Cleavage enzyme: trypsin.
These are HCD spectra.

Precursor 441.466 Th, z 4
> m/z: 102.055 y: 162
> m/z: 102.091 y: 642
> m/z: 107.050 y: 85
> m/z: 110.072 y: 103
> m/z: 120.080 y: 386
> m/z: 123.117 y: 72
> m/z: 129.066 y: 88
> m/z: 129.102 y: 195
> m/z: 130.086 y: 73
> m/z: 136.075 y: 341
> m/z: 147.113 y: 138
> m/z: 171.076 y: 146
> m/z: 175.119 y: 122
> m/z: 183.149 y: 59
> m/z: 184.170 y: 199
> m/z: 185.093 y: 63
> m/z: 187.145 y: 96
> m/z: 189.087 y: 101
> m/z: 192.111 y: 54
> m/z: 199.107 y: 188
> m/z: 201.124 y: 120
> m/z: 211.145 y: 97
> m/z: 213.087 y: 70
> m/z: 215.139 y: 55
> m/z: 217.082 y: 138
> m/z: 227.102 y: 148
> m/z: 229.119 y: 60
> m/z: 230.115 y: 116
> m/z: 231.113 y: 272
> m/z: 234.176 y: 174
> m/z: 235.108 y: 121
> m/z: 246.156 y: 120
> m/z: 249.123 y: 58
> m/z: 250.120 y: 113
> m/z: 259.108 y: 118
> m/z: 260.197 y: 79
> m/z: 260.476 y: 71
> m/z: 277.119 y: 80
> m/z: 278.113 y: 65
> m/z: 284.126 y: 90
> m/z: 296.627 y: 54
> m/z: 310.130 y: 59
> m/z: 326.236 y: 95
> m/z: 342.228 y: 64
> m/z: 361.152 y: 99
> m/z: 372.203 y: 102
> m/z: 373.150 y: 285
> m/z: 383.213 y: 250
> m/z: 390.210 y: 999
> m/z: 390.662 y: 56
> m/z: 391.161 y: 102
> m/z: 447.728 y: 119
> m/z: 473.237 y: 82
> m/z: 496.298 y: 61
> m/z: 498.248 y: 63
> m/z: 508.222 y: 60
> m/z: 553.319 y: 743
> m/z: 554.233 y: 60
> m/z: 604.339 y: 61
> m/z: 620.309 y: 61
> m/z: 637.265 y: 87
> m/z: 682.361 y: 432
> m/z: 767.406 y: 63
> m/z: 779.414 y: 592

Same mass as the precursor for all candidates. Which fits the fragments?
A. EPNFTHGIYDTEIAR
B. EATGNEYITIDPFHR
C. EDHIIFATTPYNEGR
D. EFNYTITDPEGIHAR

Choose D, EFNYTITDPEGIHAR. Number of matched b and y ions: 3 for A, 1 for B, 1 for C and 14 for D.

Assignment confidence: 0.99
Fragment assignments: 102.055 a1; 110.072 immonium H; 120.080 immonium F; 136.075 immonium Y; 175.119 y1; 185.093 DP-CO internal; 187.145 TI-CO internal; 189.087 TD-CO internal; 192.111 y3++; 199.107 PE-CO internal; 213.087 DP internal; 215.139 TI internal; 217.082 TD internal; 227.102 PE internal; 246.156 y2; 249.123 a2; 250.120 NY-CO internal; 259.108 b2-H2O; 260.476 y7+++; 277.119 b2; 278.113 NY internal; 284.126 PEG internal; 373.150 b3-H2O; 383.213 y3; 390.210 y7++; 391.161 b3; 447.728 y8++; 496.298 y4; 498.248 y9++; 553.319 y5; 637.265 b5-H2O; 682.361 y6; 779.414 y7